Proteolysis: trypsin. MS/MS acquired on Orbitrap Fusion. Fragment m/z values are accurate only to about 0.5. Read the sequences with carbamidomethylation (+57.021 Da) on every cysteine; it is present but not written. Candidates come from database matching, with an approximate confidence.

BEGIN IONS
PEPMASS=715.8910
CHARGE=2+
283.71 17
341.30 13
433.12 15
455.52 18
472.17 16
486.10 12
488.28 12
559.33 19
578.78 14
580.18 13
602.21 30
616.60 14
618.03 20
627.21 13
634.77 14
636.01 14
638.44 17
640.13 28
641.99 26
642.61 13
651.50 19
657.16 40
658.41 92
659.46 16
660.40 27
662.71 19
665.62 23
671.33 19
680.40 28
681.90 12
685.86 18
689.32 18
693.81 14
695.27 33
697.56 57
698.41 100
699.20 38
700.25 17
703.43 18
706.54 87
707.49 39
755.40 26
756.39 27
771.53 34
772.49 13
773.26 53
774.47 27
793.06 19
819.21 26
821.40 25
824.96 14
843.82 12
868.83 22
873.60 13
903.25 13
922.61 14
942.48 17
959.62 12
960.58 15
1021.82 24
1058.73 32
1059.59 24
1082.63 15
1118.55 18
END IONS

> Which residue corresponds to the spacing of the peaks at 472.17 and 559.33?
Taking the difference yields 87.16, in agreement with serine (S), residue mass 87.03.

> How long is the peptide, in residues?
The peptide has 14 residues.

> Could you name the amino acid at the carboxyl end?
That is lysine (K).

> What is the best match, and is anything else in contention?
(+42.01)-ATSAVSTLPVLDSK
Est. probability: 99%
Could also be: none

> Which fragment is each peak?
472.17 is b5, 559.33 is b6, 658.41 is y6, 660.40 is b7, 706.54 is parent-H2O^2, 755.40 is b8-H2O, 771.53 is y7, 772.49 is y7 13C, 959.62 is y9, 1058.73 is y10, 1059.59 is y10 13C, 1082.63 is b11

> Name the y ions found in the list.
y6, y7, y9 and y10.